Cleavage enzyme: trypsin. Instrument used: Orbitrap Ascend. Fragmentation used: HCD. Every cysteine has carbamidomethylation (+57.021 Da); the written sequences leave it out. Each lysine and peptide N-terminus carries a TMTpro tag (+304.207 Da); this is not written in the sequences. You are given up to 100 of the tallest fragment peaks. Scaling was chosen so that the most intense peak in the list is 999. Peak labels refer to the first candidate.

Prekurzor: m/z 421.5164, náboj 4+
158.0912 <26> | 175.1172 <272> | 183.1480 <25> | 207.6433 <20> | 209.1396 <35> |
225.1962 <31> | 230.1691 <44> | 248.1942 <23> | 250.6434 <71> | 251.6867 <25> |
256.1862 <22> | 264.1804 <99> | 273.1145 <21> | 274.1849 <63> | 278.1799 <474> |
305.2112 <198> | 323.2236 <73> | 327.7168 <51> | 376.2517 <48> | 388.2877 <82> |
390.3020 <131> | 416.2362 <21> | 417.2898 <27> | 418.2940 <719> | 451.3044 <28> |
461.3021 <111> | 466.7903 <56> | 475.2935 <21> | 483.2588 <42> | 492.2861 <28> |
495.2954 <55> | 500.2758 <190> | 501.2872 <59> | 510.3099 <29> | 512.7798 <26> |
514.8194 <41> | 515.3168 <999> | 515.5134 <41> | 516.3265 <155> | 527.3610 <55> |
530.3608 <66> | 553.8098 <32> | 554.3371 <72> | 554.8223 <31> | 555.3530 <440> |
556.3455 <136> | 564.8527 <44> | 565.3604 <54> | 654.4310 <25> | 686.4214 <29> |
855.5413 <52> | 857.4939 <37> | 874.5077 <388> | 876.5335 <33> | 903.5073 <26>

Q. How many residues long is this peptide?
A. A total of 9 residues.

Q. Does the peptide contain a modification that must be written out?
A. Modifications to report: none.

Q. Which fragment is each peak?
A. 158.09 y_1-NH3 | 175.12 y_1 | 250.64 y_4++ | 273.11 y_2-NH3 | 278.18 b_2++ | 305.21 intact tag | 327.72 b_3++ | 390.30 a_1 | 418.29 b_1 | 466.79 y_5++ | 483.26 y_4-NH3 | 500.28 y_4 | 515.32 y_6++ | 527.36 a_2 | 530.36 internal-PK | 555.35 b_2 | 556.35 y_7-NH3++ | 564.85 y_7++

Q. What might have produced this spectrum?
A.
1. IHVPKPLDR (0.99)

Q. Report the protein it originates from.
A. Protein O-glucosyltransferase 3 (POGLUT3, Q7Z4H8, Homo sapiens), residues 87 to 95 (not unique: other genes encoding it, 1).

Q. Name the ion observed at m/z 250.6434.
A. What appears at m/z 250.6434 is y_4++, namely the last 4 residues (PLDR), charge 2+.